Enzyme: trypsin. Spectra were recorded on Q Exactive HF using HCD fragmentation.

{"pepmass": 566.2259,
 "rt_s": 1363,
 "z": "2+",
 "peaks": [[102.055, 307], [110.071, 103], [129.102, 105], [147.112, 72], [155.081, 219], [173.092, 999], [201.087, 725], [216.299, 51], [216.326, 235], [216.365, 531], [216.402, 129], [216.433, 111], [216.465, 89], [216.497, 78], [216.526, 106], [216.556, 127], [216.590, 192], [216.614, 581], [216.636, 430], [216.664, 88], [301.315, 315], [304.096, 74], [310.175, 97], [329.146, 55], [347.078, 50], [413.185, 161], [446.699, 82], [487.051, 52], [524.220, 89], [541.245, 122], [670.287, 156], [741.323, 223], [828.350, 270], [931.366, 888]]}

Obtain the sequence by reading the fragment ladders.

For precursor m/z 566.2259 and charge 2+: neutral mass 1130.437 Da.

y-ion series, C-terminus onward, starting at 19.018 (water plus a proton):
y1 147.112: +128.094 = K
y2 310.175: +163.063 = Y
y3 413.185: +103.010 = C
y4 541.245: +128.060 = Q
y5 670.287: +129.042 = E
y6 741.323: +71.036 = A
y7 828.350: +87.027 = S
y8 931.366: +103.016 = C
Last y ion to whole peptide (MH+): 200.08 = a gap that fits A + E, or C + P (order open)

b series (read from the N-terminus; start 1.007, a proton):
b2 201.087: +200.080 = a gap that fits A + E, or C + P (order open)
b3 304.096: +103.009 = C

Sequence with mass gaps: (200.080 Da)CSAEQCYK.

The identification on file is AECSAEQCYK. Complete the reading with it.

200.080: AE, 200.080 by calculation
Total: 1130.437 Da calculated, 1130.437 Da from the precursor.

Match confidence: 99%
Fragment assignments: imm(E) = 102.055; y1-H2O = 129.102; y1 = 147.112; a2 = 173.092; b2 = 201.087; b3 = 304.096; y2 = 310.175; internal AEQ = 329.146; y3 = 413.185; y4-NH3 = 524.220; y4 = 541.245; y5 = 670.287; y6 = 741.323; y7 = 828.350; y8 = 931.366